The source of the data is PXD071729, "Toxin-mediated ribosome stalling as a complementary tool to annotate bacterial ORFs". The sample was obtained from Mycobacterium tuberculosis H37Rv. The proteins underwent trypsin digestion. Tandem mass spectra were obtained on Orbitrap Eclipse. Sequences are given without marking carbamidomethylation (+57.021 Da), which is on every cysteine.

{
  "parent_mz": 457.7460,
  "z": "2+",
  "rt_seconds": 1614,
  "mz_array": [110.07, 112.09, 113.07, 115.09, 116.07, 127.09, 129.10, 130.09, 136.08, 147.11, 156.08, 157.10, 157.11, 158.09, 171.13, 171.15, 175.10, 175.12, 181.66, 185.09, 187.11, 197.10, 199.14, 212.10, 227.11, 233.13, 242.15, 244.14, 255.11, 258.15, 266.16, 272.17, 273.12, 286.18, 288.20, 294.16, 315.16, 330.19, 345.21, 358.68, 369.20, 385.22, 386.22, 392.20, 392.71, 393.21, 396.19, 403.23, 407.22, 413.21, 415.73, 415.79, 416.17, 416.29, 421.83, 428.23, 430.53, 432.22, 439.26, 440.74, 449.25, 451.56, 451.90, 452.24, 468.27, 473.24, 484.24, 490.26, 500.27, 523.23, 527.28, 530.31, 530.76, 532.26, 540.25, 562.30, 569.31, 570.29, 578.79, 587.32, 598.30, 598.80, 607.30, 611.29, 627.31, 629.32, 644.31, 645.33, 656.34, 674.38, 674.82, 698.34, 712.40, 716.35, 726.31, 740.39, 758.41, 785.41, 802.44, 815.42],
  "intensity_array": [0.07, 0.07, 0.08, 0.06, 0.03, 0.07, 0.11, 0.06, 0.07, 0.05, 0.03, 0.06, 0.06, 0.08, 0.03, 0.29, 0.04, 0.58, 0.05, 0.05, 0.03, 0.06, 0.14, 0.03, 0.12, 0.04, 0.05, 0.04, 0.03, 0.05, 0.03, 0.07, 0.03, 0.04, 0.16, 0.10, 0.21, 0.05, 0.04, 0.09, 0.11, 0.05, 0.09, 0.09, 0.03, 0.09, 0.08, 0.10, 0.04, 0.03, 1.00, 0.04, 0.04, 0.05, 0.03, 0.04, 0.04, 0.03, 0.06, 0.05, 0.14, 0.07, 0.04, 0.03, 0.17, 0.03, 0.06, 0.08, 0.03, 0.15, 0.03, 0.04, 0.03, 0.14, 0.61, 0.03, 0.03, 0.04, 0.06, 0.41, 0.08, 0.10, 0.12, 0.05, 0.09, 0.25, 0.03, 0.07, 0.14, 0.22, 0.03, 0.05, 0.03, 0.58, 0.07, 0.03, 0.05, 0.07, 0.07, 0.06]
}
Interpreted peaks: 175.12: y1 +R | 369.20: y3 +GH | 532.26: y4 +Y | 629.32: y5 +P | 315.16: y5^2+ | 716.35: y6 +S | 358.68: y6^2+ | 815.42: y7 +V | 199.14: b2 +VV | 286.18: b3 +S | 740.39: b7 | 157.11: y1-18 | 158.09: y1-17 | 698.34: y6-18 | 171.15: a2 | 110.07: imm. H | 112.09: imm. R-17 | 136.08: imm. Y
ID: VVSPYGHR
Assignment confidence: near certain, 99%
Intensity explained: 30% | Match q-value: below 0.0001 | Precursor neutral mass: 913.477 Da | Residues whose order the peaks leave open: G6-H7
Probable second peptide in the scan: RGPGGDSRPSLDR (3+), giving 403.23: y3 | 490.26: y4 | 540.25: b6 | 587.32: y5